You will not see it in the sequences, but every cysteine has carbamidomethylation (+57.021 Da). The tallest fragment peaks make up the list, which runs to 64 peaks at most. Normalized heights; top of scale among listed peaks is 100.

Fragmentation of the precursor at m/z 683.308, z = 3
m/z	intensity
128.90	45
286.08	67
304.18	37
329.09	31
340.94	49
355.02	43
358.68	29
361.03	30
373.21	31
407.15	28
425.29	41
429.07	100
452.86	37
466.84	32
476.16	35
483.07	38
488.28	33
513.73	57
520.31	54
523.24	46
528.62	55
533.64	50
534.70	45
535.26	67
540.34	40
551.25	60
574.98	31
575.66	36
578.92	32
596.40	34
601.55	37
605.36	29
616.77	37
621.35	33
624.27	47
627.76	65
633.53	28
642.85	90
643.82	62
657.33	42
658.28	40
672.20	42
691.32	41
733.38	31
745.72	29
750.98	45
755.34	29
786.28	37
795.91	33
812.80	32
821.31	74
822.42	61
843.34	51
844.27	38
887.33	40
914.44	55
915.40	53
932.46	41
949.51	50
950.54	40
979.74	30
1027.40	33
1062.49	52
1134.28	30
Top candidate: KFNEENNEEAGEHFTPR 99%
Mods: none; Monoisotopic mass: 2046.9031 Da; Share of listed intensity explained: 11%; Protein's organism: Trichodesmium erythraeum; Precursor neutral mass: 2046.902 Da; Order not shown by the fragments: K1-F2, N3-E9, T15-R17
Identified fragments: 914.44 [y8]; 520.31 [y4]; 843.34 [y7]; 657.33 [y5]; 887.33 [y15(2+)]; 786.28 [y6]; 373.21 [y3]

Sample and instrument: The sample comes from Trichodesmium erythraeum IMS101. Conditions of this sample: strain: IMS101. Digestion: trypsin. Source instrument: Orbitrap Fusion. Expect fragment mass errors of up to 0.5 m/z.